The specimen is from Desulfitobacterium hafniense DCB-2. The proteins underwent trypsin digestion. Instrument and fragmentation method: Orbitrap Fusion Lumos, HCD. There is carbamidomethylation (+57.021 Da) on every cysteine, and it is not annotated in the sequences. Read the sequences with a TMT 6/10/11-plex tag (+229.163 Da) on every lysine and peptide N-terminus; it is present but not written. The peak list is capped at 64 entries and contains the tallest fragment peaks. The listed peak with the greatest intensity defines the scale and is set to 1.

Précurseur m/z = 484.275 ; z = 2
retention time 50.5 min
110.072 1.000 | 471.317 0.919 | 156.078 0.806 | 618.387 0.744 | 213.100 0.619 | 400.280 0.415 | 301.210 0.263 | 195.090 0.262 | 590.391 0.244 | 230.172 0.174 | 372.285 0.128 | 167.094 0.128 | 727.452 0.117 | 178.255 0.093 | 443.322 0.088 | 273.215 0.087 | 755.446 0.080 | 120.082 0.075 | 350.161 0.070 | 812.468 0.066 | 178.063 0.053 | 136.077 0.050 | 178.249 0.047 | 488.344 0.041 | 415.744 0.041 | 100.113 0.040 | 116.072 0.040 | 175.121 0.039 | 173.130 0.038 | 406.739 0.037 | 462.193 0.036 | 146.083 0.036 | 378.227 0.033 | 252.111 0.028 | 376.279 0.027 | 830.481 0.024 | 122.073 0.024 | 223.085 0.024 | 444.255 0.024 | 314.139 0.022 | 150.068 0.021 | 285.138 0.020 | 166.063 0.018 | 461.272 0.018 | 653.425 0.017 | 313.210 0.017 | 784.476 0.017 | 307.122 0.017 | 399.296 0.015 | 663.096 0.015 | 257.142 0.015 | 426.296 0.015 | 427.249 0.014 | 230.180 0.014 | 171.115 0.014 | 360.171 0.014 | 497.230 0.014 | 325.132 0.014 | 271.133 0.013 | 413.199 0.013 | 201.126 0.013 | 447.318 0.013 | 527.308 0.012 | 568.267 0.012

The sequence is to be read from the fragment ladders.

For the precursor at m/z 484.275 in charge state 2+, the neutral mass is 966.535 Da.

y series, read from the C-terminus, starting from water plus a proton (19.018):
y1 156.078: +137.060 = H
y2 213.100: +57.022 = G
y3 350.161: +137.061 = H
y4 497.230: +147.069 = F
y5 568.267: +71.037 = A
Between the last y ion and the whole peptide (MH+): 399.28 = a gap (could be A + V, or G + L/I, after taking off the terminal +229.16, in either order)

b fragments, read from the N-terminus, starting with one proton (1.007):
b1 301.210: +300.203 = A with the terminal +229.16
b2 400.280: +99.070 = V
b3 471.317: +71.037 = A
b4 618.387: +147.070 = F
b5 755.446: +137.059 = H
b6 812.468: +57.022 = G
Last b -> MH+ - H2O (whole peptide): 137.06 = H

The peptide assignment is AVAFHGH, for which the calculated mass is 966.524 Da.

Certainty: almost certain, 98%
Identified fragments: 156.078: y1, 213.100: y2, 350.161: y3, 497.230: y4, 568.267: y5, 301.210: b1, 400.280: b2, 471.317: b3, 618.387: b4, 755.446: b5, 378.227: b5^2, 812.468: b6, 406.739: b6^2, 195.090: y2-H2O, 273.215: a1, 372.285: a2, 443.322: a3, 590.391: a4, 727.452: a5, 784.476: a6, 171.115: int(VA), 257.142: int(FH-CO), 285.138: int(FH), 413.199: int(AFHG), 110.072: H immonium, 120.082: F immonium, 230.172: tag ion